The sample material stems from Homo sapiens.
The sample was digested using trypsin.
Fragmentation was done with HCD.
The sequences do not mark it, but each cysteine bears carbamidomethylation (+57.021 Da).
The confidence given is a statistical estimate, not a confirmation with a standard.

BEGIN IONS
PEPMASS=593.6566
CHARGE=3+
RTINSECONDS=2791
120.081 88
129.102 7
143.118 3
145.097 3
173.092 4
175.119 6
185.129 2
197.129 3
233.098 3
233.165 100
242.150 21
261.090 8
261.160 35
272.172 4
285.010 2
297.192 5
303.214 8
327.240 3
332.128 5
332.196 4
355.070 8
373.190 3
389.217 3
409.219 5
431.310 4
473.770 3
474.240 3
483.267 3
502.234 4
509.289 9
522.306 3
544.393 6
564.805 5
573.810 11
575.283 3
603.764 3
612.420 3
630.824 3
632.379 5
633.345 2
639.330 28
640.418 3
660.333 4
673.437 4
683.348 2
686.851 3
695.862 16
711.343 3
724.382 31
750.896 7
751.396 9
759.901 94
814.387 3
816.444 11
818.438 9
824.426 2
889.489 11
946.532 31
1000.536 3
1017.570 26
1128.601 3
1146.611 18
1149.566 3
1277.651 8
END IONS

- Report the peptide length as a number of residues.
  Residue count: 16.

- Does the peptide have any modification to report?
  No modifications to list.

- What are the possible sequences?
  FLAGLMEAGESELKRK
Match confidence: 99%
Runners-up: none

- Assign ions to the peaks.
  a2 = 233.165; y14^2 = 759.901; imm F = 120.081; b2 = 261.160; y8 = 946.532; y13^2 = 724.382; y11^2 = 639.330; y9 = 1017.570; internal LAG = 242.150; y10 = 1146.611; y10^2 = 573.810; y15^2 = 816.444; y14-H2O^2 13C = 751.396; y9^2 = 509.289; internal ME = 261.090; y2 = 303.214; y11 = 1277.651; y1-H2O = 129.102; y14-H2O^2 = 750.896; y4 = 544.393; y10-H2O^2 = 564.805; internal MEA = 332.128; y3 = 431.310; y5 = 673.437; b3 = 332.196; b4 = 389.217; y10-H2O = 1128.601; y8^2 = 473.770; internal AGLM = 373.190; y9-NH3 = 1000.536; b6 = 633.345; internal LA = 185.129